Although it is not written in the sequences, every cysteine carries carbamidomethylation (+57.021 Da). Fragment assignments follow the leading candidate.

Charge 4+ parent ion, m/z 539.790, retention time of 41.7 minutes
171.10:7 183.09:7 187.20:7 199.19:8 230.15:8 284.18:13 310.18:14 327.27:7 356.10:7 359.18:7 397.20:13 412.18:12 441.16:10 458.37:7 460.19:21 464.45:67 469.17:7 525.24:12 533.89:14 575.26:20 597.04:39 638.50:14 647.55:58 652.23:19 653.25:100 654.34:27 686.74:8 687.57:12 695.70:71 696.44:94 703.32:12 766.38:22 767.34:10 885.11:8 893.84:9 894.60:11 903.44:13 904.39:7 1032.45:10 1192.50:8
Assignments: y3 +IAR at 359.18 | y4 +T at 460.19 | y5 +D at 575.26 | y6 +K at 703.32 | y8 +SL at 903.44 | y9 +E at 1032.45 | y10 +C at 1192.50 | y10^2 at 597.04 | y11^2 +T at 647.55 | y12^3 +P at 464.45 | y16^2 at 893.84 | b7 at 653.25 | b7^2 at 327.27 | b8 +L at 766.38 | y12-H2O^2 at 686.74 | y16-H2O^2 at 885.11 | y12^2 or y19^3 at 695.70 | b7 13C at 654.34 | b8 13C at 767.34 | y8 13C at 904.39
Putative IDs:
#1 AGLKPGELPTCESLKDTIAR (prob. 0.99)
Molecular formula: C92H158N26O31S; Theoretical neutral mass: 2155.1307 Da; Share of listed intensity explained: 64%; Backbone bonds with an ion: 11 of 19; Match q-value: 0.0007; From protein: Phosphoglycerate mutase 2 (PGAM2, P15259); Location: 143-162; Species: Homo sapiens; Precursor neutral mass: 2155.131 Da; Termini: one end was not made by the enzyme; Order taken from the database: A1-K4, P5-E7, S13-L14, I18-R20

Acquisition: The sample derives from Homo sapiens. Conditions of this sample: material: skeletal muscle biopsy; clinical group: healthy (no neuromuscular disorder); extract: whole tissue protein lysate, tryptic digest. The protein sample was treated with trypsin for digestion. Measured on Orbitrap Fusion Lumos (HCD). The fragment scans are low resolution (about ±0.5 m/z).